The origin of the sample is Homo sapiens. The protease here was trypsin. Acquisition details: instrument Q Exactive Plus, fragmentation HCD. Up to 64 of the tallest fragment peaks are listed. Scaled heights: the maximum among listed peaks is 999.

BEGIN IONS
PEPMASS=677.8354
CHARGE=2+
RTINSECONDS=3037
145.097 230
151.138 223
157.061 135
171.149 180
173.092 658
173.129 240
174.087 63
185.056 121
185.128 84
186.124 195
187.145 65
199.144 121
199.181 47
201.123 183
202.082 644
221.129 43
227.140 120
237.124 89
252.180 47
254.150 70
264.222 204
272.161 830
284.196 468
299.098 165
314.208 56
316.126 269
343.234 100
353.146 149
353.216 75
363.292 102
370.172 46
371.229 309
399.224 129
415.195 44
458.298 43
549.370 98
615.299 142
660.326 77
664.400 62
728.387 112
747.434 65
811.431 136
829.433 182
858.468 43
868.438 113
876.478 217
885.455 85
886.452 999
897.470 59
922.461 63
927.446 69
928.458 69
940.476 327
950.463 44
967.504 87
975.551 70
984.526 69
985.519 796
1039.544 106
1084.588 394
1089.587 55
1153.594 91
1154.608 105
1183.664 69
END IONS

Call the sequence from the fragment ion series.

The precursor sits at m/z 677.8354 with charge 2+, so the neutral mass is 1353.656 Da.

y ladder (C-terminus first), start = water + proton (19.018):
y1 151.138: +132.120 = K(+4.03)
y2 264.222: +113.084 = L/I
y3 363.292: +99.070 = V
y4 549.370: +186.078 = W
y5 664.400: +115.030 = D
y6 811.431: +147.031 = M(+15.99)
y7 940.476: +129.045 = E
y8 1039.544: +99.068 = V
y9 1153.594: +114.050 = N
From the final y ion to the whole peptide (MH+): 201.07 = maybe N + S; order not shown

Take a proton (1.007) as the start and read the b series from the N-terminus:
b2 202.082: +201.075 = maybe N + S; order not shown
b3 316.126: +114.044 = N
b4 415.195: +99.069 = V

Result: {201.075}NVEM(ox)DWVLK(+4), incomplete where a mass is shown. L is written for L/I.

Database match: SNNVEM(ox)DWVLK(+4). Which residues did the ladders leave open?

Gap 201.075 -> SN (201.075)
The whole peptide comes to 1353.654 Da, against 1353.656 measured.

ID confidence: 99%
Assigned peaks: 151.138 -> y1 | 174.087 -> a2 | 185.056 -> b2-NH3 | 202.082 -> b2 | 264.222 -> y2 | 299.098 -> b3-NH3 | 316.126 -> b3 | 363.292 -> y3 | 415.195 -> b4 | 549.370 -> y4 | 664.400 -> y5 | 747.434 -> y6-CH4SO | 811.431 -> y6 | 876.478 -> y7-CH4SO | 922.461 -> y7-H2O | 940.476 -> y7 | 975.551 -> y8-CH4SO | 1039.544 -> y8 | 1089.587 -> y9-CH4SO | 1153.594 -> y9